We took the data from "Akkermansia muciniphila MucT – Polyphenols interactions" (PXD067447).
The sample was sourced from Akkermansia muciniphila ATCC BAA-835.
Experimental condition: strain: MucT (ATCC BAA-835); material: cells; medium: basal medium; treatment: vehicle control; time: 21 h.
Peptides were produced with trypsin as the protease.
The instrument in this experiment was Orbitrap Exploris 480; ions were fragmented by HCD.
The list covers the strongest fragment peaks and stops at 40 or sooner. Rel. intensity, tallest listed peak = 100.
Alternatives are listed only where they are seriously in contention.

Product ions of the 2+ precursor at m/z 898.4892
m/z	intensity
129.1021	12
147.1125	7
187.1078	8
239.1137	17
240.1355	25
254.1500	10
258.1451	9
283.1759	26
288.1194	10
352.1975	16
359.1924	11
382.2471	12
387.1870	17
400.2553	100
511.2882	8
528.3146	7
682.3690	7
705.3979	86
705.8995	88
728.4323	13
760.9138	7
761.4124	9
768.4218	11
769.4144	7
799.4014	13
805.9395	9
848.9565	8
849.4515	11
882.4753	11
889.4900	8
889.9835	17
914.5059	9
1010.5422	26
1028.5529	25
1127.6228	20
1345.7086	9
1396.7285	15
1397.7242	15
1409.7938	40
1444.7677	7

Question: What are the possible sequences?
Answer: VSAEPGKVNWSLQPGVK, probability 99%

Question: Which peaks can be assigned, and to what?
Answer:
m/z 129.1021: y1-18
m/z 147.1125: y1
m/z 187.1078: b2
m/z 240.1355: b3-18
m/z 254.1500: internal PGV
m/z 258.1451: b3
m/z 283.1759: internal PGK
m/z 288.1194: internal SAE
m/z 359.1924: a4
m/z 382.2471: y4-18
m/z 387.1870: b4
m/z 400.2553: y4
m/z 511.2882: y5-17
m/z 528.3146: y5
m/z 682.3690: internal PGKVNW
m/z 705.3979: y13^2
m/z 705.8995: y13^2 isotope
m/z 728.4323: y7
m/z 760.9138: y14-18^2
m/z 761.4124: y14-17^2
m/z 768.4218: b8
m/z 848.9565: y16^2
m/z 849.4515: y16^2 isotope
m/z 882.4753: b9
m/z 889.4900: p-18^2
m/z 889.9835: p-17^2
m/z 914.5059: y8
m/z 1010.5422: y9-18
m/z 1028.5529: y9
m/z 1127.6228: y10
m/z 1396.7285: b13
m/z 1397.7242: b13 isotope
m/z 1409.7938: y13